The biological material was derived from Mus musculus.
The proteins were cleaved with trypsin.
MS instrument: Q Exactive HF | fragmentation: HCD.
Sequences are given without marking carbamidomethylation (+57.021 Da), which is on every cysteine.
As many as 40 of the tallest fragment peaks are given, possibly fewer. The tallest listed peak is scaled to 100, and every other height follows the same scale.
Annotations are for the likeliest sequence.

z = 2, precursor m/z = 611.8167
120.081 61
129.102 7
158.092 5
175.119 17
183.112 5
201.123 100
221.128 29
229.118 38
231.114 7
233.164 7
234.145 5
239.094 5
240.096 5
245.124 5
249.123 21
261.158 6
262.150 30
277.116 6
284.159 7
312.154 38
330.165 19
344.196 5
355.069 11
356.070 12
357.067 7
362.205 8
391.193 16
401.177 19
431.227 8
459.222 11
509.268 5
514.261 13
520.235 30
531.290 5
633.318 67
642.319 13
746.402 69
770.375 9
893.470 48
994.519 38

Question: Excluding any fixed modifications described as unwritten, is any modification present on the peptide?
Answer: The answer is no.

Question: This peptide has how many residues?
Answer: The peptide is 10 residues long.

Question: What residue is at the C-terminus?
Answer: R, that is, arginine.

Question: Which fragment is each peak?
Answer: imm(F) (120.081), y1-NH3 (158.092), y1 (175.119), a2 (201.123), internal TF-CO (221.128), b2 (229.118), internal TF-H2O (231.114), internal FL-CO (233.164), y2-NH3 (245.124), internal TF (249.123), internal FL (261.158), y2 (262.150), b3-H2O (312.154), b3 (330.165), y3 (391.193), b4-H2O (459.222), y4 (520.235), y5 (633.318), y6 (746.402), y7 (893.470), y8 (994.519)

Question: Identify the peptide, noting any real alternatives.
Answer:
1. DLTFLLEESR, 0.99
Another precursor seems to contribute: REDIQQFFEEFQSK [z=3] - y2 (234.145), y3 (362.205), b3 (401.177), y4 (509.268), b4 (514.261), b5 (642.319), b6 (770.375)